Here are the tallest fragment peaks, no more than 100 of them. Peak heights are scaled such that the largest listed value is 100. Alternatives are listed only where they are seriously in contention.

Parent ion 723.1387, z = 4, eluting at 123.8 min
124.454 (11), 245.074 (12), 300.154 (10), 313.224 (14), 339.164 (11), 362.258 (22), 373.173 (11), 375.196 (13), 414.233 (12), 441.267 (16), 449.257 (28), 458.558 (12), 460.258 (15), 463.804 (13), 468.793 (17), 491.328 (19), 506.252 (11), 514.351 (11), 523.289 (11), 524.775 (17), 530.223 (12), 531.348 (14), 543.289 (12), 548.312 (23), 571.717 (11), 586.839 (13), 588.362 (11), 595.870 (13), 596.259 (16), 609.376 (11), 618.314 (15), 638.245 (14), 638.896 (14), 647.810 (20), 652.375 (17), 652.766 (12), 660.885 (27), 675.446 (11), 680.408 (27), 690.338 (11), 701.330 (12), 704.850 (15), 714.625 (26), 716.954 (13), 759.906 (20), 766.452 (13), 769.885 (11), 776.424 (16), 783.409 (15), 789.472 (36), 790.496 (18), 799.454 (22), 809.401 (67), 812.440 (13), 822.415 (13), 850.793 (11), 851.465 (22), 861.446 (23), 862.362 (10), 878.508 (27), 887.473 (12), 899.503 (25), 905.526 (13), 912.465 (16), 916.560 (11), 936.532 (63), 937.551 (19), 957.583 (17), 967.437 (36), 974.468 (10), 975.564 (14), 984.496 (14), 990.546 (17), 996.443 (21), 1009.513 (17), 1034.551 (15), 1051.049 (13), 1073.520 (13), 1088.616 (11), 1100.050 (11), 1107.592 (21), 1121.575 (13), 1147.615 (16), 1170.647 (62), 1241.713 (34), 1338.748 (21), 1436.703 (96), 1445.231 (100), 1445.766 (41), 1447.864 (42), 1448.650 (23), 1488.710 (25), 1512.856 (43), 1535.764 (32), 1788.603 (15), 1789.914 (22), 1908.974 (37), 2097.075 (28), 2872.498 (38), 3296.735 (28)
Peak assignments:
  460.258 y8-17^2
  675.446 y6
  690.338 b13^2
  776.424 b7-17
  789.472 y7
  851.465 b17-18^2
  899.503 y17^2
  936.532 y8
  1051.049 b20^2
  1170.647 y10
  1241.713 y11
  1436.703 b14
  1535.764 b15
  1789.914 b18-17
  2097.075 y20
Possible sequences:
#1 KPDPNIKNNAASEGVLASFFNSLLSKK (confidence 90%)
Chemical formula: C129H209N35O40
Calculated monoisotopic mass: 2888.5396 Da
Error: -4.8 ppm
Intensity explained: 23%
Bond coverage: 10 of 26
Precursor neutral mass: 2888.526 Da

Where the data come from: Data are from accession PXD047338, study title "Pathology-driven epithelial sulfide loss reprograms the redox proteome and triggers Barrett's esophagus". Material from Homo sapiens was analysed. The enzyme used for digestion was trypsin. MS instrument: timsTOF Pro 2.